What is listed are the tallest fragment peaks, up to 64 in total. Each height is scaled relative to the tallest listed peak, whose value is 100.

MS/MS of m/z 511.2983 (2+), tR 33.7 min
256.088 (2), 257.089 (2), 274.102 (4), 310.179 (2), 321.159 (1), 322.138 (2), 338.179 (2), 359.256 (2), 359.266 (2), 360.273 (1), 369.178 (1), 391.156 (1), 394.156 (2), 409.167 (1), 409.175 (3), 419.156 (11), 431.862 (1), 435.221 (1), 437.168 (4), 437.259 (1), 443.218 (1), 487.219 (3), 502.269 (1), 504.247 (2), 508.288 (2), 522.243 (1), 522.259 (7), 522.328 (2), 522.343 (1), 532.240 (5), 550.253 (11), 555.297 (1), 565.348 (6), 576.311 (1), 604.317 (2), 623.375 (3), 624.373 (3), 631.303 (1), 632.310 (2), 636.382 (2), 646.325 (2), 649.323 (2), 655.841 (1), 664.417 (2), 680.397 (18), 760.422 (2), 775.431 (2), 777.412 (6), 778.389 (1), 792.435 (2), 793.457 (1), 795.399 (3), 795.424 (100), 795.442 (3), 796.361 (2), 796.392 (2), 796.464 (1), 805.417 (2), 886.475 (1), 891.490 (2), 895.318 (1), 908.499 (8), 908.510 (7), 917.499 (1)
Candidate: LIN[Deamidated]GTYIVK, 0.99
Molecular formula: C48H80N10O14
Error: -3.4 ppm
Matched intensity: 54%
Backbone bonds with an ion: 6 of 8
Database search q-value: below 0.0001
Species: Chryseobacterium nematophagum
Measured neutral mass: 1020.582 Da
Order not fixed by the main ion series: I7-K9
Fragment annotation: N[Deamidated]GT internal (274.102); GTY internal (322.138); y3+ (359.266); GTYI internal (435.221); N[Deamidated]GTY internal (437.168); y4+ (522.328); y5+ (623.375); y6+ (680.397); y7-H2O+ (777.412); y7+ (795.424); y8-NH3+ (891.490); y8+ (908.510)

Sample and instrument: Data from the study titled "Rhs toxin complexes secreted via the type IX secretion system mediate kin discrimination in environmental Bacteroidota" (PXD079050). Sample: Chryseobacterium nematophagum. Experimental condition: material: culture supernatant (secreted proteins); genotype: wild type; time: overnight culture; extract: TCA precipitation. The proteins had been digested by trypsin. The mass spectrometer used for acquisition was timsTOF HT.